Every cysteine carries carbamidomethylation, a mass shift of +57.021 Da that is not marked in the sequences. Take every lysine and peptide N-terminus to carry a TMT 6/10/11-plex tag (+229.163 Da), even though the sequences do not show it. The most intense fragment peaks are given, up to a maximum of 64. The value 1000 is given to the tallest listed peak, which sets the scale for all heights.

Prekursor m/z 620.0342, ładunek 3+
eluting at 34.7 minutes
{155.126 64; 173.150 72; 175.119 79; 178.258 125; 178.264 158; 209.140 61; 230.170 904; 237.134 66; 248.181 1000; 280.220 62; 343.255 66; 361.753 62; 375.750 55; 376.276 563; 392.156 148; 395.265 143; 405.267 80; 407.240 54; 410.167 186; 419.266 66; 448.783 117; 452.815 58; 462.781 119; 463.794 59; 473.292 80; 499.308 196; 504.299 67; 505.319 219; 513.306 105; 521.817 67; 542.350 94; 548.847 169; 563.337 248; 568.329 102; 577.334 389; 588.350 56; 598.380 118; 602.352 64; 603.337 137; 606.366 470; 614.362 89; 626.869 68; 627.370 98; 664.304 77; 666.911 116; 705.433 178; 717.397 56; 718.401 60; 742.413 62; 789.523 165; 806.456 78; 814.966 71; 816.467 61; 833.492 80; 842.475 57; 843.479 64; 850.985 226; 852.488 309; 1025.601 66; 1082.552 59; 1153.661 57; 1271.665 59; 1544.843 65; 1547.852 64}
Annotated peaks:
230.170: intact tag
375.750: b2^2+
376.276: y1
419.266: b3^2+
462.781: b4^2+
504.299: b5-H2O^2+
505.319: y2
513.306: b5^2+
568.329: b6-H2O^2+
577.334: b6^2+
588.350: y3-H2O
606.366: y3
614.362: precursor-NH3^3+
626.869: b7^2+
627.370: b7^2+ 13C
705.433: y4
816.467: y5-NH3
833.492: y5
1025.601: b5
1153.661: b6
1271.665: y9
Rank 1: KYSSTQVTEK, probability 99%
Precursor mass error: -0.5 ppm; Bonds covered: 9 of 9; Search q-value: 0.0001; From protein: B-cell receptor-associated protein (Bcap29, A0A9J7G0D9); Taxon: Cricetulus griseus; Measured neutral mass: 1857.081 Da

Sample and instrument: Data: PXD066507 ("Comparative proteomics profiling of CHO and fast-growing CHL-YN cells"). Organism of origin: Cricetulus griseus. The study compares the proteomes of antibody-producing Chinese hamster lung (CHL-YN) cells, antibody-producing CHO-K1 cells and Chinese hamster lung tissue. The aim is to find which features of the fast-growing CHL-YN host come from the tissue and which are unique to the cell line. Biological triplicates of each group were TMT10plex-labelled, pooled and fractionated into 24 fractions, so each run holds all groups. Experimental condition: tmt channels: CHO-K1-IgG cells, CHL-YN-IgG cells, lung tissue (triplicates); fraction: 24. The digesting enzyme was trypsin. These are HCD spectra acquired on Orbitrap Fusion Lumos.